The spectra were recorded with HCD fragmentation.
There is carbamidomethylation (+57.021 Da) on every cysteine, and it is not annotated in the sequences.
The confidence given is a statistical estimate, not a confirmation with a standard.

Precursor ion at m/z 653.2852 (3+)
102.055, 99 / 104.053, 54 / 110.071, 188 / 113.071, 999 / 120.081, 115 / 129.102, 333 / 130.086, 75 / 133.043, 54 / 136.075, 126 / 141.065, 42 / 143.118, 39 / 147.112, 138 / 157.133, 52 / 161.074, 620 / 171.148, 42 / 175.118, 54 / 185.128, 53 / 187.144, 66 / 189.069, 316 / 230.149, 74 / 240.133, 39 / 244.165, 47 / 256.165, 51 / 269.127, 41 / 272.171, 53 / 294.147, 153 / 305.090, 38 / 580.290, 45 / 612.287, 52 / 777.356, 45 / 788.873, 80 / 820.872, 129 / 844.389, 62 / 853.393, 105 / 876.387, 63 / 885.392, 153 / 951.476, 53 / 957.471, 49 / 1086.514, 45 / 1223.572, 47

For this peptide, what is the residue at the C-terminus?
Lysine, symbol K.

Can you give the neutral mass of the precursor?
By the relation M = (m/z − 1.00728) × 3, M is 1956.834 Da.

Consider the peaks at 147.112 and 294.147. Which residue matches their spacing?
The separation is 147.035, consistent with methionine (M) with oxidation at residue mass 147.035.

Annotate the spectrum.
147.11 = y1, 294.15 = y2, 957.47 = y8, 1086.51 = y9, 1223.57 = y10, 612.29 = y10++, 777.36 = y13++, 820.87 = y14++, 885.39 = y15++, 189.07 = b2, 129.10 = y1-H2O, 130.09 = y1-NH3, 230.15 = y2-CH4SO, 580.29 = y10-CH4SO++, 788.87 = y14-CH4SO++, 853.39 = y15-CH4SO++, 876.39 = y15-H2O++, 161.07 = a2, 305.09 = SCG internal, 102.06 = imm(E), 104.05 = imm(M), 110.07 = imm(H), 120.08 = imm(F), 133.04 = imm(C(cam))

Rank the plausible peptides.
GMESCGIHETTFNSIM[+15.9949]K 0.99

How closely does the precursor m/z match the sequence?
Against the calculated m/z of 653.2866, the error is -2.1 ppm.

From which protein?
Actin, cytoplasmic 2 (ACTG1, P63261), residues 268 to 284 (not unique: other genes encoding it, 5).